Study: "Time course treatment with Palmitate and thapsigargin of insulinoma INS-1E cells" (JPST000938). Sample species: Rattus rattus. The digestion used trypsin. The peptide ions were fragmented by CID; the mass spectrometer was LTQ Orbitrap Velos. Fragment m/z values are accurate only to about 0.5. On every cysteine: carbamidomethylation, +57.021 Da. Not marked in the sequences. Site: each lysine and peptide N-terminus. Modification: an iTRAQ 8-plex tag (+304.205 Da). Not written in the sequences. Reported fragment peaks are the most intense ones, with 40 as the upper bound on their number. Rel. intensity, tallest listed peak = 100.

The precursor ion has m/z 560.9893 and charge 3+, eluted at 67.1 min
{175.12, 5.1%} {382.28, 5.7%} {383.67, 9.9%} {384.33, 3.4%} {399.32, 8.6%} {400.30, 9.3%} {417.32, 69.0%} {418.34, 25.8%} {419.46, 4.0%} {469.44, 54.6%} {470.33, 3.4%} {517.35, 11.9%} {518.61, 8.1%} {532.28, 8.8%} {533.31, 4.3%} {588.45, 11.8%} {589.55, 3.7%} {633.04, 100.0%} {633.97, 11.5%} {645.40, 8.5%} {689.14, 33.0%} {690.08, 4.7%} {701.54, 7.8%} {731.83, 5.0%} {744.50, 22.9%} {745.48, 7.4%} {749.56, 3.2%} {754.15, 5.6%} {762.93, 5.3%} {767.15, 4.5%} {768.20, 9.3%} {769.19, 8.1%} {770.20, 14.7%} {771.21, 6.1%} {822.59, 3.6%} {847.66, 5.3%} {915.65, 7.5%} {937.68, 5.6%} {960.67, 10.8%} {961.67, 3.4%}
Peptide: LVAIVDVIDQNR with a sodium ion in place of a proton (+21.982 Da) (unlocalised)
Confidence in the match: good
Alternative assignments: -
Observed mass: 1679.946 Da
Ion assignments: 175.12 y1, 399.32 y3-H2O, 400.30 y3-NH3, 417.32 y3, 469.44 b6++, 517.35 b2, 532.28 y4, 588.45 b3, 589.55 b3 isotope, 633.04 b9++, 645.40 y5, 701.54 b4, 744.50 y6, 745.48 y6 isotope, 754.15 b11++, 937.68 b6